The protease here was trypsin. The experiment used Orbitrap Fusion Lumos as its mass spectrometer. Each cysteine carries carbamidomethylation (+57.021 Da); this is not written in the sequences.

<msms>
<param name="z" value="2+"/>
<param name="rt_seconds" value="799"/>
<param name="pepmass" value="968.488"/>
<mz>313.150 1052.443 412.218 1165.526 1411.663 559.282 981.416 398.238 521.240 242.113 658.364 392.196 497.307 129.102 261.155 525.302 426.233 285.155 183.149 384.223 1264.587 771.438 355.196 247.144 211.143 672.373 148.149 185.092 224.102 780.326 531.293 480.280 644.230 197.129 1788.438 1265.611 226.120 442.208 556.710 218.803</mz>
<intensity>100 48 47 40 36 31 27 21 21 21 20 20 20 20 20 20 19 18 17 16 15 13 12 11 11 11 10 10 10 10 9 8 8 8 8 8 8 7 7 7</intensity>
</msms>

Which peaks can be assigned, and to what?
261.155 [y2], 392.196 [y3], 521.240 [y4], 780.326 [y6], 981.416 [y8], 1052.443 [y9], 1165.526 [y10], 1264.587 [y11], 1411.663 [y12], 211.143 [b2], 355.196 [b4], 426.233 [b5], 525.302 [b6], 672.373 [b7], 771.438 [b8], 129.102 [y1-H2O], 183.149 [a2], 398.238 [a5], 497.307 [a6], 185.092 [int(PS)], 224.102 [int(PSG-H2O)], 242.113 [int(PSG)], 247.144 [int(VF)], 313.150 [int(PSGA)], 412.218 [int(PSGAV)], 559.282 [int(PSGAVF)]

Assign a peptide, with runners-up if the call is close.
LPSGAVFVIANSCVEMNK - 0.99

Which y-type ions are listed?
y2, y3, y4, y6, y8, y9, y10, y11 and y12.